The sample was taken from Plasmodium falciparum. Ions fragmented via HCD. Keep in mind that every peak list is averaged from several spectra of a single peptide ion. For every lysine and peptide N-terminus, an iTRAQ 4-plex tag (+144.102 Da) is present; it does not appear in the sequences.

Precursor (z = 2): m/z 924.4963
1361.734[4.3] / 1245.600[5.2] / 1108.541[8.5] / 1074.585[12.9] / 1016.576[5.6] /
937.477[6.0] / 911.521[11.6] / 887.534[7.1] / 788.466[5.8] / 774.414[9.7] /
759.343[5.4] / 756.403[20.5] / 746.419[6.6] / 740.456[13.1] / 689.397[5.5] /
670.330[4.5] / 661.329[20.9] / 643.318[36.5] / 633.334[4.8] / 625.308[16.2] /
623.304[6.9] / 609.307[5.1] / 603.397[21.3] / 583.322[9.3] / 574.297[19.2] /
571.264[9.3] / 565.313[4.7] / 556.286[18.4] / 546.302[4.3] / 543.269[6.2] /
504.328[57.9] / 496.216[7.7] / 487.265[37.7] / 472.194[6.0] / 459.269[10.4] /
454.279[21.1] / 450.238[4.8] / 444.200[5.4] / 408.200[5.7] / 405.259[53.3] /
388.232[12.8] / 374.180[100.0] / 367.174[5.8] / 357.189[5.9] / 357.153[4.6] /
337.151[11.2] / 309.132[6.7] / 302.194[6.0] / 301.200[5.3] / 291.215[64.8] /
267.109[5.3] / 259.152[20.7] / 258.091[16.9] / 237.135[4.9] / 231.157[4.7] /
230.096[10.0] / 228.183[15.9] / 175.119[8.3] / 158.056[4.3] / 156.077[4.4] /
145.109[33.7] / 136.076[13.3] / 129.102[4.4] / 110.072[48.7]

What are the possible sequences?
NDLSSIYGNHVVNK
Confidence: near certain

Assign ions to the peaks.
* 110.072 = H immonium
* 136.076 = Y immonium
* 145.109 = whole tag
* 231.157 = a1
* 237.135 = HV internal
* 259.152 = b1
* 291.215 = y1
* 309.132 = GNH internal
* 357.153 = b2-NH3
* 374.180 = b2
* 388.232 = y2-NH3
* 405.259 = y2
* 408.200 = GNHV internal
* 459.269 = a3
* 472.194 = YGNH internal
* 487.265 = b3
* 504.328 = y3
* 546.302 = a4
* 556.286 = b4-H2O
* 574.297 = b4
* 603.397 = y4
* 623.304 = b10(2+)
* 633.334 = a5
* 643.318 = b5-H2O
* 661.329 = b5
* 740.456 = y5
* 746.419 = a6
* 756.403 = b6-H2O
* 774.414 = b6
* 911.521 = y7
* 937.477 = b7
* 1074.585 = y8
* 1108.541 = b9
* 1245.600 = b10
* 1361.734 = y11

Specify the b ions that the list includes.
b1, b2, b3, b4, b5, b6, b7, b9 and b10.

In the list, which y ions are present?
y1, y2, y3, y4, y5, y7, y8 and y11.

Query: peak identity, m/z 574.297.
Identity of m/z 574.297: b4 - the first 4 residues (NDLS), charge 1+.